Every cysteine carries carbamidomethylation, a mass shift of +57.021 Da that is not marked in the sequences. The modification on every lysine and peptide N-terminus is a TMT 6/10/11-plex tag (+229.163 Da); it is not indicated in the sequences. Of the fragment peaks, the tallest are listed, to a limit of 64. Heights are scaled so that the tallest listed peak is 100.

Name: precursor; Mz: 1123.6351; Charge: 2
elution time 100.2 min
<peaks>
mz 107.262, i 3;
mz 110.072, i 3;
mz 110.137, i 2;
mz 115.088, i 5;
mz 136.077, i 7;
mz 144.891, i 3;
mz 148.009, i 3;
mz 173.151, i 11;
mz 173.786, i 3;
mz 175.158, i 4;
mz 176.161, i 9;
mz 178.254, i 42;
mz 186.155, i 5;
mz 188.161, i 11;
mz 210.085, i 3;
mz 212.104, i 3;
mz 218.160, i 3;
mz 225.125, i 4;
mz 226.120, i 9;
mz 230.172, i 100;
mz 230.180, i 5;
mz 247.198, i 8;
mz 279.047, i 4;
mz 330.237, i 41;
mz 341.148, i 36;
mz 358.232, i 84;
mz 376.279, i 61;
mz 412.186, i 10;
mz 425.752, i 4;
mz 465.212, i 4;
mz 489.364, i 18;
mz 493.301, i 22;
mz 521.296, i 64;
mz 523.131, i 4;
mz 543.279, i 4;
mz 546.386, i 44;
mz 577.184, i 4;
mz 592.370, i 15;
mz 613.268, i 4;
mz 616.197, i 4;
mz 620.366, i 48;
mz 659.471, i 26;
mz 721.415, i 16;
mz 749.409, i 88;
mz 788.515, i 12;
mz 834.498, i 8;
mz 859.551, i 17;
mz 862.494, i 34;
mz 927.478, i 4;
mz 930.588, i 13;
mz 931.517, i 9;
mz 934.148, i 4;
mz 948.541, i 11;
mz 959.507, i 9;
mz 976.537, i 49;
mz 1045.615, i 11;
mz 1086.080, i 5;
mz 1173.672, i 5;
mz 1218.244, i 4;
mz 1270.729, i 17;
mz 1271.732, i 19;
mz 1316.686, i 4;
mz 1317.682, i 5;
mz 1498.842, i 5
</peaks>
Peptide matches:
1) QYVELNPQDAAELGIK (99%)
Monoisotopic mass: 2245.2360 Da; Explained intensity: 83%; Cleavages seen: 15 of 15; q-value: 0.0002; Protein match: Nitrate reductase (napA, B8G227); Location: 674-689; Organism: Desulfitobacterium hafniense; Measured neutral mass: 2245.256 Da
Matched peaks:
y1+	376.279
y2+	489.364
y3+	546.386
y4+	659.471
y5+	788.515
y6+	859.551
y7+	930.588
y8+	1045.615
y9+	1173.672
y10+	1270.729
b1+	358.232
b2+	521.296
b3+	620.366
b4+	749.409
b5+	862.494
b6+	976.537
b9+	1316.686
b6-NH3+	959.507
a1+	330.237
a2+	493.301
a3+	592.370
a4+	721.415
a5+	834.498
a6+	948.541
internal-NP	212.104
internal-PQ	226.120
internal-PQD	341.148
internal-PQDA	412.186
Y immonium	136.077
intact tag	230.172
y10+ 13C	1271.732
b9+ 13C	1317.682

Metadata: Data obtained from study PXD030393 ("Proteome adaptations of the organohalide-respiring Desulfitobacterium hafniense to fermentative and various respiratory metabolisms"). The sample derives from Desulfitobacterium hafniense DCB-2. Sample conditions: strain: DCB-2; material: cells; extract: OFF-Gel peptide fraction; fraction: 01. Digestion of the proteins employed trypsin. Instrument and fragmentation method: Orbitrap Fusion Lumos, HCD.